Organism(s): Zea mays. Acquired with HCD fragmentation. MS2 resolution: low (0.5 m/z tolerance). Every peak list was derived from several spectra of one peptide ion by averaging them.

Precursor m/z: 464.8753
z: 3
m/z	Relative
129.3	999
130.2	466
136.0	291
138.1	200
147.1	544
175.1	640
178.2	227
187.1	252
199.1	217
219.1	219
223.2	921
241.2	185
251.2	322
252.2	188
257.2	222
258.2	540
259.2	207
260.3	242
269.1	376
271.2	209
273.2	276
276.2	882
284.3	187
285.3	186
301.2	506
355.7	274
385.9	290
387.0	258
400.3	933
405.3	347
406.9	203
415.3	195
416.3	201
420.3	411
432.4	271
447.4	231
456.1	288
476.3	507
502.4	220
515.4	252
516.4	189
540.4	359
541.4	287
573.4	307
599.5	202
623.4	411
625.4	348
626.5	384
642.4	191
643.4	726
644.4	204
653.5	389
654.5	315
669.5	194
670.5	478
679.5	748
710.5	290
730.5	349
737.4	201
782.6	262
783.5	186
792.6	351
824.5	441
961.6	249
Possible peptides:
1. MHYHSNFAETR (confidence 0.99)
PTMs: none; Share of listed intensity explained: 22%
Assignments: 175.1 [y1] | 241.2 [a2] | 251.2 [b2-H2O] | 269.1 [b2] | 276.2 [y2] | 385.9 [b6^2] | 405.3 [y3] | 476.3 [y4] | 623.4 [y5] | 737.4 [y6] | 824.5 [y7] | 961.6 [y8]